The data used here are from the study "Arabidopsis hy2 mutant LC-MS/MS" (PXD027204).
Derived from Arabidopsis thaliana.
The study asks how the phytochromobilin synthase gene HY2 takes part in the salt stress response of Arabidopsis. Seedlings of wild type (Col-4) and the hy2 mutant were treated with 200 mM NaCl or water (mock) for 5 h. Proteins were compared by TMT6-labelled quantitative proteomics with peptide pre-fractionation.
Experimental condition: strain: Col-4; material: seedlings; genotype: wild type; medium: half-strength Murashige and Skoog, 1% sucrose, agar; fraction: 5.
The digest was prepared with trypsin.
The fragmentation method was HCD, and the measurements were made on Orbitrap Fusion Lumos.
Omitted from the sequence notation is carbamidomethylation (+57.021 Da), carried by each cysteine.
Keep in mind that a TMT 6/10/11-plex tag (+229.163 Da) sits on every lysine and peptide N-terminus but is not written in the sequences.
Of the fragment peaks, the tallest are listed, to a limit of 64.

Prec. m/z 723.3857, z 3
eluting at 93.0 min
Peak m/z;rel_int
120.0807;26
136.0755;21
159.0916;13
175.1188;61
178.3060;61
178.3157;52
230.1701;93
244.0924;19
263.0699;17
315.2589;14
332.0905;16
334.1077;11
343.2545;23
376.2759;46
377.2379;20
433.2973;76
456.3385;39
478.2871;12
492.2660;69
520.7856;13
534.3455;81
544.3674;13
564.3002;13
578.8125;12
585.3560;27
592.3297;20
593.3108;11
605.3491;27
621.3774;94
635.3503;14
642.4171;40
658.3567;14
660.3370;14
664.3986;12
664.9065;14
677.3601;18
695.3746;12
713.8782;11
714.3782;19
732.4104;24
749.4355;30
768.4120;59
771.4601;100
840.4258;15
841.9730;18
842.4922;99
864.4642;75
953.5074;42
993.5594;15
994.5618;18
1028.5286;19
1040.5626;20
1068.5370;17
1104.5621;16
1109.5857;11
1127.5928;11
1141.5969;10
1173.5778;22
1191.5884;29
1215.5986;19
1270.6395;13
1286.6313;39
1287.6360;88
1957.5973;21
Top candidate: LLWEAM[+15.9949]DSIDQSTGK, probability 0.99
Molecular formula: C89[13C]8H156N20[15N]2O31S | Calculated monoisotopic mass: 2167.1237 Da | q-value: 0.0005 | Residues whose order the peaks leave open: M6-D7
What each peak is:
- 159.0916: imm(W)
- 230.1701: intact tag
- 244.0924: int. DQ
- 263.0699: int. M[+15.9949]D
- 315.2589: a1
- 334.1077: int. AM[+15.9949]D
- 343.2545: b1
- 376.2759: y1
- 433.2973: y2
- 456.3385: b2
- 534.3455: y3
- 621.3774: y4
- 642.4171: b3
- 732.4104: y5-17
- 749.4355: y5
- 771.4601: b4
- 842.4922: b5
- 864.4642: y6
- 1040.5626: b7-64
- 1104.5621: b7
- 1127.5928: b8-64
- 1173.5778: b8-18
- 1191.5884: b8
Probably mixed in: FDIYPYLER [z=2] - y1 175.1188, b2 492.2660, b3 605.3491, y5 677.3601, b4 768.4120, y6 840.4258, y7 953.5074, b6 1028.5286, y8 1068.5370